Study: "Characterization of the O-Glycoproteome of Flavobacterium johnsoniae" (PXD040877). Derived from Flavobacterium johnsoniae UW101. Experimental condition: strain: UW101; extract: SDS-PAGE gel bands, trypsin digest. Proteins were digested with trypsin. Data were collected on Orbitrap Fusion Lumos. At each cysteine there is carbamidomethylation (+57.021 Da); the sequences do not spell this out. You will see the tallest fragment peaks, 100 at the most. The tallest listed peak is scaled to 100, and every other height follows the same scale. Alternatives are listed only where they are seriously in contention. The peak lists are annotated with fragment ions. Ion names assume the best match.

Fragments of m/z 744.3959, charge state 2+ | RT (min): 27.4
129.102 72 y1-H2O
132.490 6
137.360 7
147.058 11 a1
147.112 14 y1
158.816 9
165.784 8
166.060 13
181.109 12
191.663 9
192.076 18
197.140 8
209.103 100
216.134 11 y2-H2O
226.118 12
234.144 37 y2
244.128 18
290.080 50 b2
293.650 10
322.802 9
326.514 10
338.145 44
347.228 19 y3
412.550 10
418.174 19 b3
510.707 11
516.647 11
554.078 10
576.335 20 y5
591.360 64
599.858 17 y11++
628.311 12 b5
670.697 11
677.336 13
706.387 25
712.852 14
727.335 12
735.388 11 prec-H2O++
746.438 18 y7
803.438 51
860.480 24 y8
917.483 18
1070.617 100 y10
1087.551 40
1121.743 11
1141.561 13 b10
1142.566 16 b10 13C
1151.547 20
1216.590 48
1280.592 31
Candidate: [+43.0058]-MDKPINGITQISK
Estimated confidence: 85%
Runners-up: none of these (prob. 15%)
Elemental formula: C63H110N18O21S
Calculated mass: 1486.7814 Da
Mass error: -2.8 ppm
Bond coverage: 8 of 12
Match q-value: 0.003
Organism: Flavobacterium johnsoniae